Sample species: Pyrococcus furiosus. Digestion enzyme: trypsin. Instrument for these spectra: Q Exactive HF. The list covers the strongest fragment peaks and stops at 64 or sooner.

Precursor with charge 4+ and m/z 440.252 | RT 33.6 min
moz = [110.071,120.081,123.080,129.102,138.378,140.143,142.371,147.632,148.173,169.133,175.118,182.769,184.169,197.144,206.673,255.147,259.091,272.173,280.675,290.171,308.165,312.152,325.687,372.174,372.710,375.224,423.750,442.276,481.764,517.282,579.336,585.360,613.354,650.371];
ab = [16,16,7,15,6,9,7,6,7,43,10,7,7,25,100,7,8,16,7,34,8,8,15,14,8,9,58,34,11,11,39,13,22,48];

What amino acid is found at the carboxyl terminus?
Arginine (R).

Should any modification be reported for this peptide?
None to report.

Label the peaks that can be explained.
{"y1 +R": 175.118, "y2 +P": 272.173, "y4 +GI": 442.276, "y5 +H": 579.336, "y5^2": 290.171, "y6 +A": 650.371, "y6^2": 325.687, "y7^2 +V": 375.224, "y8^2 +P": 423.750, "b5": 613.354, "y2-NH3": 255.147, "a5": 585.360, "int. EE": 259.091, "int. DPV": 312.152, "int. IEE": 372.174, "immonium H": 110.071}

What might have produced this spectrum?
KIEEILADPVAHGIPR, 0.99

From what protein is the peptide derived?
Small ribosomal subunit protein uS13 (rps13, Q8U0E2), residues 61 to 76.